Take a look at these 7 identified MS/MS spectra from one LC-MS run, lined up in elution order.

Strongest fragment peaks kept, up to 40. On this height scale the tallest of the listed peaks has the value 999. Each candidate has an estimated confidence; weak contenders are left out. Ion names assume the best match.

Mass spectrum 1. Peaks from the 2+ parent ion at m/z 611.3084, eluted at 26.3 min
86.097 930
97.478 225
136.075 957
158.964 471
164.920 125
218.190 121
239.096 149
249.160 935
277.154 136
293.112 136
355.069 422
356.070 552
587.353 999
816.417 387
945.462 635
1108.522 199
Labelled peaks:
587.353,y5
816.417,y7 +ND
945.462,y8 +E
1108.522,y9 +Y
277.154,b2 +IY
249.160,a2
293.112,internal YE
86.097,imm(L/I)
136.075,imm(Y)
Putative peptide: IYENDPNTKK (0.90)

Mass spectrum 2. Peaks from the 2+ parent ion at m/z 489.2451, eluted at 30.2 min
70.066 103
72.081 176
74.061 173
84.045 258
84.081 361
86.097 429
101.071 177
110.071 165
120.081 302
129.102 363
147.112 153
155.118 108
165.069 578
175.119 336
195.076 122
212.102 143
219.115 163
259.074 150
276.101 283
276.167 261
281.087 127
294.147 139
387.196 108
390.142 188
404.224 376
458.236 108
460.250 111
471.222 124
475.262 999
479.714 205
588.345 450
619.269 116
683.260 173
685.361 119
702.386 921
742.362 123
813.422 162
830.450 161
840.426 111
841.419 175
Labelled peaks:
175.119,y1 +R
276.167,y2 +T
404.224,y3 +Q
475.262,y4 +A
588.345,y5 +I
702.386,y6 +N
830.450,y7 +Q
276.101,b2 +M[Oxidation]Q
390.142,b3 +N
387.196,y3-NH3
458.236,y4-NH3
685.361,y6-NH3
813.422,y7-NH3
212.102,b2-CH4SO
259.074,b2-NH3
74.061,imm(T)
84.045,imm(Q-NH3)
86.097,imm(L/I)
101.071,imm(Q)
Putative peptide: M[Oxidation]QNIAQTR (0.99)

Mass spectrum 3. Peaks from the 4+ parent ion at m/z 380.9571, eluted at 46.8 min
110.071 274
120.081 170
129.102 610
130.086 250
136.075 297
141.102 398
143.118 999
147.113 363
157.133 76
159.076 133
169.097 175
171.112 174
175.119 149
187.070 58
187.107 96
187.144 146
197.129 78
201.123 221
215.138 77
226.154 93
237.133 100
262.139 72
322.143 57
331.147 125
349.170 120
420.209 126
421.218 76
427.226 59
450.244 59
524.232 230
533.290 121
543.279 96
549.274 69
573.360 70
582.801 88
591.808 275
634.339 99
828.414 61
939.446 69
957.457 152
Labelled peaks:
147.113,y1 +K
262.139,y2 +D
349.170,y3 +S
420.209,y4 +A
533.290,y5 +L
634.339,y6 +T
828.414,y8 +GH
957.457,y9 +E
543.279,y10^2 +K
591.808,y11^2 +P
427.226,y12^3 +P
171.112,b2 +GL
129.102,y1-H2O
130.086,y1-NH3
939.446,y9-H2O
582.801,y11-H2O^2
143.118,a2
141.102,internal AP-CO
159.076,internal AS
169.097,internal AP
187.070,internal EG
187.144,internal TL-CO
197.129,internal TL-H2O
215.138,internal TL
226.154,internal PK
549.274,internal PKEGH
110.071,imm(H)
Putative peptide: GLAPPKEGHTLASDK (0.99)

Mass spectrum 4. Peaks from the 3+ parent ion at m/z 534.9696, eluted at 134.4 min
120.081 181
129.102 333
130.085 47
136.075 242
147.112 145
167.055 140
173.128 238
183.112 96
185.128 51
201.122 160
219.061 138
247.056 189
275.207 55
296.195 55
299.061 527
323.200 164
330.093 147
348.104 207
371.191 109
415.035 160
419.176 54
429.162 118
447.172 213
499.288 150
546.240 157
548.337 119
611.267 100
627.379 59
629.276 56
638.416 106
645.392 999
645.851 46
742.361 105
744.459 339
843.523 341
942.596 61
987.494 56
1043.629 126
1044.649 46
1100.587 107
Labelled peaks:
147.112,y1 +K
275.207,y2 +K
548.337,y5 +TAT
645.392,y6 +P
323.200,y6^2
744.459,y7 +V
843.523,y8 +V
942.596,y9 +V
201.122,b2 +LS
129.102,y1-H2O
130.085,y1-NH3
627.379,y6-H2O
183.112,b2-H2O
296.195,b3-H2O
742.361,b7-H2O
173.128,a2
219.061,internal PC[Methylthio]-CO
247.056,internal PC[Methylthio]
330.093,internal PC[Methylthio]T-H2O
348.104,internal PC[Methylthio]T
371.191,internal PTAT
447.172,internal SLPC[Methylthio]
499.288,internal PTATK
546.240,internal PC[Methylthio]TVV
Putative peptide: LSLPC[Methylthio]TVVVPTATKK (0.99)

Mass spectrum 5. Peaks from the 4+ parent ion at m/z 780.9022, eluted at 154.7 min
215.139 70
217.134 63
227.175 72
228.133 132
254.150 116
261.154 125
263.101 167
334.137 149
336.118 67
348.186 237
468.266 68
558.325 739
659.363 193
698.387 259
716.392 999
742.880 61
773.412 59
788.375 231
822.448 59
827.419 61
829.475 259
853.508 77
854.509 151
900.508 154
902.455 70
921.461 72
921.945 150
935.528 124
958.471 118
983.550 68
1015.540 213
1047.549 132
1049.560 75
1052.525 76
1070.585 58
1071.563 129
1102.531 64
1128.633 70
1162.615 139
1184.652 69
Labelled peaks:
261.154,y2 +NK
348.186,y3 +S
558.325,y5 +PL
659.363,y6 +T
716.392,y7 +G
829.475,y8 +L
900.508,y9 +A
1015.540,y10 +D
1162.615,y11 +F
822.448,b7
935.528,b8 +I
468.266,b8^2
698.387,y7-H2O
827.419,b15-H2O^2
921.461,b17-H2O^2
921.945,b17-NH3^2
1102.531,b20-NH3^2
227.175,internal LI
263.101,internal FD
334.137,internal FDA
Putative peptide: QKHSIDLIASENFTSTSVFDALGTPLSNK (0.90)

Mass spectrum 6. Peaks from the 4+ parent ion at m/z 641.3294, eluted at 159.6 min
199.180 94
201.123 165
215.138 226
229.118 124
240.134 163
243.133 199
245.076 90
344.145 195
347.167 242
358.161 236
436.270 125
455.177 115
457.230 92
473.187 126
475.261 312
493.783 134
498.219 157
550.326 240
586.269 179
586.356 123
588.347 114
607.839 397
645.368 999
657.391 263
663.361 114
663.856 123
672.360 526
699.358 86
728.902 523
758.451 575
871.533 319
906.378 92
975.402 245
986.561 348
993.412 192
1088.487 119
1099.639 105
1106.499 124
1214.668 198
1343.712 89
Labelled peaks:
347.167,y3 +GDR
475.261,y4 +K
588.347,y5 +I
645.368,y6 +G
758.451,y7 +L
871.533,y8 +L
436.270,y8^2
986.561,y9 +D
493.783,y9^2
1099.639,y10 +L
550.326,y10^2
1214.668,y11 +D
607.839,y11^2
1343.712,y12 +E
672.360,y12^2
728.902,y13^2 +L
906.378,b7
993.412,b8 +S
1106.499,b9 +I
663.361,y12-H2O^2
240.134,b2-H2O
498.219,b4-H2O
975.402,b8-H2O
1088.487,b9-H2O
201.123,internal SI
215.138,internal LE-CO
229.118,internal DL
243.133,internal LE
245.076,internal ED
344.145,internal DLD
358.161,internal LED
457.230,internal DLDL
473.187,internal EDLD
Putative peptide: EKEEFQDSILEDLDLLGIKGDR (0.99)

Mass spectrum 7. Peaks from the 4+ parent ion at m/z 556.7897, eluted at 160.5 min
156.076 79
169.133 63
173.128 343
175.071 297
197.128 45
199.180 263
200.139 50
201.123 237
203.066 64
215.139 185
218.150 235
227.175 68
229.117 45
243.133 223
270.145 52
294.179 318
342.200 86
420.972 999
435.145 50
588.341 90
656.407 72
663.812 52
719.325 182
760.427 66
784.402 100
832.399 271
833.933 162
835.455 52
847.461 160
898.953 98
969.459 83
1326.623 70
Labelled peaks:
218.150,y2 +AK
719.325,y6
832.399,y7 +L
969.459,y8 +H
1326.623,y11 +DEL
663.812,y11^2
784.402,y13^2 +LK
833.933,y14^2 +V
203.066,b2 +DS
200.139,y2-H2O
201.123,y2-NH3
175.071,a2
342.200,internal LEV
Putative peptide: DSILEVLKDELHLDEQEAK (0.90)

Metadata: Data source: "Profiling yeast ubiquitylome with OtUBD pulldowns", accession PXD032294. Taxonomy: Saccharomyces cerevisiae. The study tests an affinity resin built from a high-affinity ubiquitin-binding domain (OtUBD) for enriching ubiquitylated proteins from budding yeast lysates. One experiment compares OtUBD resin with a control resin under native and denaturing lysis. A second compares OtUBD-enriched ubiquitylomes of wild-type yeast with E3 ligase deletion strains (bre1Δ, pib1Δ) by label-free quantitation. Conditions of this sample: material: whole cell lysate, affinity pulldown eluate; medium: YPD; time: mid-exponential phase. Proteins were proteolysed with trypsin. Run on Q Exactive.